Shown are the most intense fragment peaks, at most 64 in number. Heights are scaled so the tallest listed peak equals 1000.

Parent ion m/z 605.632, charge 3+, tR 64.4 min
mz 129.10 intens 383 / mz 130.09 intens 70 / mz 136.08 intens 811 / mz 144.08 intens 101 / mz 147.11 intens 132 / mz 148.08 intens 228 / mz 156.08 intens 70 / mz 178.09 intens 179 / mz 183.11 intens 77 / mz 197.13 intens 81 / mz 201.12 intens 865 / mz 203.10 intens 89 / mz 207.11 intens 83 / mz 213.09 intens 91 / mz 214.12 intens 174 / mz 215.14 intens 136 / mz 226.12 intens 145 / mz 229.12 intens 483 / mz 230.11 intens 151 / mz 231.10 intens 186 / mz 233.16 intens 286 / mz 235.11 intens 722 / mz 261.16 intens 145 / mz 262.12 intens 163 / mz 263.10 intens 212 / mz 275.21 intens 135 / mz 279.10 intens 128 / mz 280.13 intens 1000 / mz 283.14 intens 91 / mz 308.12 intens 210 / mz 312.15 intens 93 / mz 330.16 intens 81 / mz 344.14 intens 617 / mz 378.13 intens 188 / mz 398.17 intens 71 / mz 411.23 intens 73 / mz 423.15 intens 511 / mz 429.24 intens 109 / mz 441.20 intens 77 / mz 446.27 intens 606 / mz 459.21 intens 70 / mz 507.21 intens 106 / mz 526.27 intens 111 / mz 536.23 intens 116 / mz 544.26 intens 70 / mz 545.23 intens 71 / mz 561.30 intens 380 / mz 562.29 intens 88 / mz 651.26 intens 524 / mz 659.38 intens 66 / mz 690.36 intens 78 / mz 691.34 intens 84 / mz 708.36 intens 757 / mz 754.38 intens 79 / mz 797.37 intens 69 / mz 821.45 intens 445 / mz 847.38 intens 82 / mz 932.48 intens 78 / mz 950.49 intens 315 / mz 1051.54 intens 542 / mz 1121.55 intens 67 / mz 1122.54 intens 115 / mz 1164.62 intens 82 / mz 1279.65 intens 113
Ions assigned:
129.10,y1-18
130.09,y1-17
136.08,imm Y
147.11,y1
197.13,internal IT-18
201.12,internal DL-28
203.10,internal TE-28
213.09,internal TE-18
215.14,internal IT
229.12,internal DL
231.10,internal TE
233.16,internal IF-28
235.11,internal FD-28
261.16,internal IF
263.10,internal FD
275.21,y2
279.10,internal YD
280.13,a2
308.12,b2
312.15,internal DIT-18
330.16,internal DIT
344.14,internal DLD
411.23,y7(2+)
423.15,b3
429.24,y4-17
446.27,y4
459.21,internal DITE
507.21,internal YDLD
526.27,y9(2+)
536.23,b4
561.30,y5
651.26,b5
690.36,y6-18
691.34,y6-17
708.36,y6
754.38,y13(2+)
821.45,y7
847.38,b7-18
932.48,y8-18
950.49,y8
1051.54,y9
1164.62,y10
1279.65,y11
Rank 1: [Carbamidomethyl]-SYDLDITEIFDGNKK
Probability: 75%
Could also be: something else (prob. 25%)

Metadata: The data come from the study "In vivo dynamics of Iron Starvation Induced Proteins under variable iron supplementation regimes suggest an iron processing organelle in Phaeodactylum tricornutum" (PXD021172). Species of origin: Phaeodactylum tricornutum. The sample: material: cells. Proteolysis was carried out with trypsin. Mass spectrometer used: Q Exactive Plus.